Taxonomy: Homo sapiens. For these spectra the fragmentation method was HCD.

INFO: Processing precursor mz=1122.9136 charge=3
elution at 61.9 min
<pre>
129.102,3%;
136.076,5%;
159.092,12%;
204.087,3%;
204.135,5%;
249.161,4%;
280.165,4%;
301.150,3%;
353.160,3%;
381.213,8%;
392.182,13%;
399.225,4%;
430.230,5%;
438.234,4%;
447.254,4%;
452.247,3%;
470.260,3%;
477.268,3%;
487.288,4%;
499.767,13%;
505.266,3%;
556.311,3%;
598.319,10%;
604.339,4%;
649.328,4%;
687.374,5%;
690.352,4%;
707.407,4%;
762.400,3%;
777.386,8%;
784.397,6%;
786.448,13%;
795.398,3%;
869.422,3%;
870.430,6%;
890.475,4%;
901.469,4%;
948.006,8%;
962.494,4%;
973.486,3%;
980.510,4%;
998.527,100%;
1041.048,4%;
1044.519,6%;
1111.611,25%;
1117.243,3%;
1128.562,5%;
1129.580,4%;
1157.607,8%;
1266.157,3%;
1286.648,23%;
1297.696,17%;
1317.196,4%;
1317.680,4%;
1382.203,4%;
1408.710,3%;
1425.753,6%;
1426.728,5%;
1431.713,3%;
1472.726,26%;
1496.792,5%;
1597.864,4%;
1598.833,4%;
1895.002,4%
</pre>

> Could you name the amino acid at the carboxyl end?
Residue: lysine (K).

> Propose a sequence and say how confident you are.
LYDLVMTHALEWPSLTAQWLPDVTRPEGK (confidence 0.99)

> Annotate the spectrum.
129.102: y1-H2O
136.076: Imm-Y
159.092: Imm-W
204.135: y2
249.161: a2
301.150: internal TAQ
392.182: b3
399.225: internal PSLT
430.230: y4
470.260: internal PSLTA
477.268: a4
499.767: y9(2+)
505.266: b4
556.311: y10(2+)
598.319: internal PSLTAQ
604.339: b5
687.374: y6
786.448: y7
890.475: y16-H2O(2+)
901.469: y8
948.006: y17(2+)
962.494: b17-H2O(2+)
973.486: b8
980.510: y9-H2O
998.527: y9
1041.048: y18(2+)
1044.519: b9
1111.611: y10
1117.243: precursor-NH3(3+)
1128.562: b19(2+)
1157.607: b10
1266.157: y22(2+)
1286.648: b11
1297.696: y11
1382.203: y24(2+)
1425.753: y12
1472.726: b12
1496.792: y13
1895.002: y17

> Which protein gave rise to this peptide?
Histone-binding protein RBBP4 (RBBP4, Q09028), residues 31 to 59.

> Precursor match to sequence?
theoretical_mz=1122.9112; error=+2.1 ppm.